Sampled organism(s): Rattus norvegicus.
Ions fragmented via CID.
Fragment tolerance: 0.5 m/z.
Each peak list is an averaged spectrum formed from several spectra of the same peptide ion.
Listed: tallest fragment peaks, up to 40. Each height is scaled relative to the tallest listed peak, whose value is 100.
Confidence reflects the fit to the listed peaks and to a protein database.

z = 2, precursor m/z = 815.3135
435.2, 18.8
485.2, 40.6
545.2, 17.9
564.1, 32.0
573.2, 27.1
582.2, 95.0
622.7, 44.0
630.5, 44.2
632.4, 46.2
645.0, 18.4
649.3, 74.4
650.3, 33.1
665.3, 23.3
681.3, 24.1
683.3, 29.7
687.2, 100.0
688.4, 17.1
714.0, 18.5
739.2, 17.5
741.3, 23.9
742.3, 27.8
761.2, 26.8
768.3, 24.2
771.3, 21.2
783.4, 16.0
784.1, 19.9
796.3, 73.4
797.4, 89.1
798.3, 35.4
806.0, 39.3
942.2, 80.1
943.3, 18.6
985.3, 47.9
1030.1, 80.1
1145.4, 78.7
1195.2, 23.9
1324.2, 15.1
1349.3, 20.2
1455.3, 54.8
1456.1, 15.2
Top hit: C[Pyro-carbamidomethyl]IEVC[Carbamidomethyl]C[Carbamidomethyl]GSVM[Oxidation]EMR
Posterior probability: 95%
Monoisotopic mass: 1628.6125 Da; Backbone bonds with an ion: 8 of 12; From protein: Sodium/potassium-transporting ATPase subunit alpha-1 (Atp1a1, P06685); Residues: 459-471; Taxon: Rattus norvegicus; Order not fixed by the main ion series: C1-I2, C6-G7, E11-R13
Matched peaks:
mz,ion
435.2,y3
485.2,b4
573.2,y9++
582.2,y4
622.7,y10++
681.3,y5
687.2,y11++
768.3,y6
806.0,parent-H2O++
985.3,y8
1145.4,y9